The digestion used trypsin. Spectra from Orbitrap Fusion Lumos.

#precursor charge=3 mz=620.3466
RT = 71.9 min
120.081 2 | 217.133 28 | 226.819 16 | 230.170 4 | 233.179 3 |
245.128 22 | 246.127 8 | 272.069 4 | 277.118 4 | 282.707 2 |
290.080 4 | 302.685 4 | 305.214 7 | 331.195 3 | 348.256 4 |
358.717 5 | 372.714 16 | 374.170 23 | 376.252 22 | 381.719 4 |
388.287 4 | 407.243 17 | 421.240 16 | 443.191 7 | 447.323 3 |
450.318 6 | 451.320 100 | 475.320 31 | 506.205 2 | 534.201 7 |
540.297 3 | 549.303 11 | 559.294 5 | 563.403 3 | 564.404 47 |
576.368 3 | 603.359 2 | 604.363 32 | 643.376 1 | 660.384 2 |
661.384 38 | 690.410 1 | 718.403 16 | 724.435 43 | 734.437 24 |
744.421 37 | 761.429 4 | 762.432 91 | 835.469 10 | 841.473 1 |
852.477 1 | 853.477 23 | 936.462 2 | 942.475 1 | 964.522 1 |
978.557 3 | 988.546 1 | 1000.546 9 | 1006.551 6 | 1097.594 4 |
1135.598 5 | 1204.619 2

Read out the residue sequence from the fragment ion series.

The 3+ precursor ion, m/z 620.3466, has neutral mass 1858.018 Da.

Stepping through the y ions from the C-terminus, beginning from water plus a proton (19.018):
y1 451.320: +432.302 = K(+304.21)
y2 564.404: +113.084 = L/I
y3 724.435: +160.031 = C(+57.02)
y4 853.477: +129.042 = E
y5 1000.546: +147.069 = F
y6 1097.594: +97.048 = P
From the last y ion to the intact peptide (MH+): 761.43 = residues not identified by this step

Reading the b ions from the N-terminus, with a proton (1.007) as the start:
b1 376.252: +375.245 = A with the terminal +304.21
b2 475.320: +99.068 = V
b3 604.363: +129.043 = E
b4 661.384: +57.021 = G
b5 762.432: +101.048 = T
b7 1006.551: +244.119 = a gap that could be F + P, or L/I + M
b8 1135.598: +129.047 = E
Gap from the last b ion to MH+ - H2O: 705.42 = residues not identified by this step

Record: peptide [TMTpro]-AVEGTPFEC[Carbamidomethyl]LK[TMTpro], matched; mass 1858.016 Da, calculated. The mass differences alone cannot distinguish L from I.

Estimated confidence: 99%
Peak identities:
451.320	y1
762.432	b5
564.404	y2
724.435	y3
661.384	b4
744.421	b5-18
604.363	b3
475.320	b2
217.133	internal PF-28
734.437	a5
374.170	internal PFE
853.477	y4
245.128	internal PF
376.252	b1
549.303	y6^2
835.469	y4-18
1000.546	y5
534.201	internal PFEC[Carbamidomethyl]
305.214	cleaved tag
1006.551	b7
1135.598	b8
272.069	internal EC[Carbamidomethyl]-18
290.080	internal EC[Carbamidomethyl]
277.118	internal FE
348.256	a1
1097.594	y6
576.368	a3
447.323	a2
978.557	a7
540.297	y6-18^2
282.707	y2^2
120.081	imm(F)
841.473	b6-18
988.546	b7-18
643.376	b4-18